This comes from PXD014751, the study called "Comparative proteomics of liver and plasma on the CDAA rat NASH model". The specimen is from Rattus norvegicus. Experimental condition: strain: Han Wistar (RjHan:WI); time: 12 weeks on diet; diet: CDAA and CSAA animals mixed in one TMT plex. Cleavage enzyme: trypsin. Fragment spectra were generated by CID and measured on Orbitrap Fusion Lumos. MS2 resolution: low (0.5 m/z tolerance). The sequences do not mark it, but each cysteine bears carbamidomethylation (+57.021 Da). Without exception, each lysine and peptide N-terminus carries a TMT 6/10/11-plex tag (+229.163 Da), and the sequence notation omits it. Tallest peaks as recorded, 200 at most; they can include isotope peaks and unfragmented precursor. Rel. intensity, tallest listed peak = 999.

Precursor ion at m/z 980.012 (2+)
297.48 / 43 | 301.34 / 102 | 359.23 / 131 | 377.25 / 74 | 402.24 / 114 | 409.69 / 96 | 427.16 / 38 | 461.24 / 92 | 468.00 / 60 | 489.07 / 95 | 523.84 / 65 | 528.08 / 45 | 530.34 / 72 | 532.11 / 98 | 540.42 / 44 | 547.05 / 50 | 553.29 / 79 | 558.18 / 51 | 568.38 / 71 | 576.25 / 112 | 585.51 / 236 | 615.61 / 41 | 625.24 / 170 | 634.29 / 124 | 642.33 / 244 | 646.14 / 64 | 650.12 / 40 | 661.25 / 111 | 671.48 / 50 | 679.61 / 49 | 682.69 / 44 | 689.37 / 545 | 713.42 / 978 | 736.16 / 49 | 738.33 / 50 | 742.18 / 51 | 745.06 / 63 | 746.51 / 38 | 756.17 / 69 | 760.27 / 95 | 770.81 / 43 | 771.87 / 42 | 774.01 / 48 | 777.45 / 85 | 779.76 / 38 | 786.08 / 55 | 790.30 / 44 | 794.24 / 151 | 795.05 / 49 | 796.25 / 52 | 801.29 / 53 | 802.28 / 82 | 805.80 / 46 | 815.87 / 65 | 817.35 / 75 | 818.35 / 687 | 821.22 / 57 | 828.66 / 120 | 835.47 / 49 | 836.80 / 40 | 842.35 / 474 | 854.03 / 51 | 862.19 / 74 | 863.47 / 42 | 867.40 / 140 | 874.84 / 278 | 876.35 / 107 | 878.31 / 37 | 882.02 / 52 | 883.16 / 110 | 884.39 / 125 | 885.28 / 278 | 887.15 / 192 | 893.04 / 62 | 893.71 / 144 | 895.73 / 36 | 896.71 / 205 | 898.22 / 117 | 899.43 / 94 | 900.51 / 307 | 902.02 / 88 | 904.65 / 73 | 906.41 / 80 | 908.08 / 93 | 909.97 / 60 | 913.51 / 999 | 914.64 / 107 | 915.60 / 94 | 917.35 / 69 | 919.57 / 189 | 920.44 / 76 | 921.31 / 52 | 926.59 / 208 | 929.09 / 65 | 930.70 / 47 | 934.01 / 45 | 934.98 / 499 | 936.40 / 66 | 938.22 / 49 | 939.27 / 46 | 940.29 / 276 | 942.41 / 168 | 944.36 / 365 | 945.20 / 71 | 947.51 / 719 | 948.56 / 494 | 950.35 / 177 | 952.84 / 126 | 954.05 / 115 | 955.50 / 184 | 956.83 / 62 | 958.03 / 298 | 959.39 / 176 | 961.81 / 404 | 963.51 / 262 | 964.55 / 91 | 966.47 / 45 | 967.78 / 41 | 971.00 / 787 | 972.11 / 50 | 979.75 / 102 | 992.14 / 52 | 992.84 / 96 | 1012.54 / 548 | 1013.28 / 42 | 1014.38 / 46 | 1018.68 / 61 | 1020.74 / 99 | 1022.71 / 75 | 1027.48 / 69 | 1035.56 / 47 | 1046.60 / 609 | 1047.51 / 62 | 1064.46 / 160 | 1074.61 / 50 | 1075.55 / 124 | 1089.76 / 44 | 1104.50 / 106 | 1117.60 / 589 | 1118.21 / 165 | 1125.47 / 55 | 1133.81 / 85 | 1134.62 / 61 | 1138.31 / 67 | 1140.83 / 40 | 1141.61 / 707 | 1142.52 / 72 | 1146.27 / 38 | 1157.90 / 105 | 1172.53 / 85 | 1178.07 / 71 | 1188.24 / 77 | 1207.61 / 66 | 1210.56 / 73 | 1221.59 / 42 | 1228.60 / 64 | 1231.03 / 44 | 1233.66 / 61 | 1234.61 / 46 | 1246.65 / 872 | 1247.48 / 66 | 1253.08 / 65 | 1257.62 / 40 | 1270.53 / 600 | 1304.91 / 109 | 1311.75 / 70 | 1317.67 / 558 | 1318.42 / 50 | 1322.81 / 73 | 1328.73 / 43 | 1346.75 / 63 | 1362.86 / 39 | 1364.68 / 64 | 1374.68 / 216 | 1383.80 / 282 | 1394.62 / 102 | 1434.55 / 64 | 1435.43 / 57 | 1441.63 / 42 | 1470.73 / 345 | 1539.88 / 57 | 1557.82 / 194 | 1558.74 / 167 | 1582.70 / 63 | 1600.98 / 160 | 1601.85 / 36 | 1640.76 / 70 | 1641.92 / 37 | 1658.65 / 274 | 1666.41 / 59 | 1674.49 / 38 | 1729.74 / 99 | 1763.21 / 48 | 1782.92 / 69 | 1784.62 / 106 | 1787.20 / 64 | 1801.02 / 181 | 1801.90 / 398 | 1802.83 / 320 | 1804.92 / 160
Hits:
- ATSSIEEVAEAGPEALR - 99%
Mods: only the fixed ones; Bonds covered: 13 of 16; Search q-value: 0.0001; From protein: 2-Hydroxyacid oxidase 1 (Hao1, B0BNF9); Location: 111-127; Cleavage: one end was not made by the enzyme; Order not shown by the fragments: P13-E14, A15-R17
Identified fragments: 913.51 y9+, 713.42 y7+, 1246.65 b10+, 971.00 prec-H2O++, 947.51 b7+, 1141.61 y11+, 818.35 b6+, 1046.60 b8+, 1270.53 y12+, 1117.60 b9+, 1317.67 b11+, 1012.54 y10+, 689.37 b5+, 948.56 b7+ isotope, 842.35 y8+, 1470.73 y14+, 1383.80 y13+, 642.33 y6+, 1374.68 b12+, 1557.82 y15+, 919.57 a7+, 1558.74 y15+ isotope, 359.23 y3+, 402.24 b2+, 576.25 b4+, 914.64 y9+ isotope, 301.34 b1+, 461.24 a3+, 1142.52 y11+ isotope, 1247.48 b10+ isotope, 1228.60 b10-H2O+, 1346.75 a12+, 1582.70 b14-H2O+, 1047.51 b8+ isotope, 671.48 b5-H2O+